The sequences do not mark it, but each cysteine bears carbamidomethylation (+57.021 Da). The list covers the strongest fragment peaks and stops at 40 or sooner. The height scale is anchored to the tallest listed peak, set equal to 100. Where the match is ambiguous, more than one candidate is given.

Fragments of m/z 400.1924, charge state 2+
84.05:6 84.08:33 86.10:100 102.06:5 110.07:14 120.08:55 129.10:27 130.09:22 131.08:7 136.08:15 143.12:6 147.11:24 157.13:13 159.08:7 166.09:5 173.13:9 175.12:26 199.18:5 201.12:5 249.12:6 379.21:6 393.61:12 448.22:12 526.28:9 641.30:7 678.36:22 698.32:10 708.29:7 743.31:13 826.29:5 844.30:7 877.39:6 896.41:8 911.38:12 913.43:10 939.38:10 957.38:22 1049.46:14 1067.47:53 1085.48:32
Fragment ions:
- 120.08: imm F
- 175.12: y1
- 698.32: y6
- 526.28: y4
- 131.08: a2
- 641.30: y5
- 159.08: b2
- 379.21: y3
Likeliest peptide: TGDFFGR - secure
Monoisotopic mass: 798.3661 Da
Mass error: +5.2 ppm
Share of listed intensity explained: 19%
Backbone bonds with an ion: 5 of 6
Observed mass: 798.370 Da

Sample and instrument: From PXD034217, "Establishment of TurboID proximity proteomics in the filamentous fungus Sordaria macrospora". Biological source: Sordaria macrospora. Conditions of this sample: material: mycelium; medium: Sordaria Westergaard's medium with 50 nM biotin and 40 mg/L arginine; time: 4 days growth; treatment: biotin boost 10 µM, 30 min; extract: biotin affinity purification (Strep-Tactin). Protein digestion was performed with trypsin. The instrument was Q Exactive HF. Processing: isotope clusters collapsed and converted to charge 1; other peaks left as measured.